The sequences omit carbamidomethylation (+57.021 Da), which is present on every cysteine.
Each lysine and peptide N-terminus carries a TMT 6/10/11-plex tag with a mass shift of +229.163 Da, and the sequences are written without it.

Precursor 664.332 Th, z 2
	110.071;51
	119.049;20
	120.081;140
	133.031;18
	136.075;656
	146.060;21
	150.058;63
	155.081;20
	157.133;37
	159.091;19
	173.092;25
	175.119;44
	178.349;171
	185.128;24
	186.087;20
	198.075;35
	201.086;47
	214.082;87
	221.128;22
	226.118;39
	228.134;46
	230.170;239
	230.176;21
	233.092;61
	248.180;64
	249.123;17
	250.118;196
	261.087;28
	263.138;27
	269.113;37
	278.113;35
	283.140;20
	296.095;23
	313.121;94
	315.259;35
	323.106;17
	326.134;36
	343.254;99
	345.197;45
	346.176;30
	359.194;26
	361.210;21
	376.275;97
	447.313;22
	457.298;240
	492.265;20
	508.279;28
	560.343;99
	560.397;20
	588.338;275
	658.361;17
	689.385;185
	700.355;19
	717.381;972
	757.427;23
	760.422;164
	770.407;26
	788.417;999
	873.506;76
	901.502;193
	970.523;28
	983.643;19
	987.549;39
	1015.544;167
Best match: LNMEAINYM (prob. 99%)
Modifications: only the fixed ones | Chemical formula: C55[13C]4H95N12[15N]O17S2 | Backbone bonds with an ion: 8 of 8 | Source protein: Galectin-1 (Lgals1, P16045) | Residues: 113-121 | Stretches of unproven order: none
Ion assignments:
  136.075 imm. Y
  150.058 y1
  157.133 AI-CO internal
  173.092 EA-CO internal
  185.128 AI internal
  201.086 EA internal
  228.134 IN internal
  230.170 tag ion
  250.118 NY-CO internal
  278.113 NY internal
  313.121 y2
  315.259 a1
  343.254 b1
  457.298 b2
  560.343 a3
  588.338 b3
  689.385 a4
  700.355 b4-NH3
  717.381 b4
  760.422 a5
  770.407 b5-H2O
  788.417 b5
  873.506 a6
  901.502 b6
  987.549 a7
  1015.544 b7

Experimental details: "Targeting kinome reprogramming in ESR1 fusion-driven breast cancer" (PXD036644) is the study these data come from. The study's record names Homo sapiens and Mus musculus. Sample conditions: material: patient-derived xenograft tumor; clinical group: ER-positive breast cancer; fraction: 05. The sample was digested using trypsin. The fragmentation method was HCD, and the measurements were made on LTQ Orbitrap.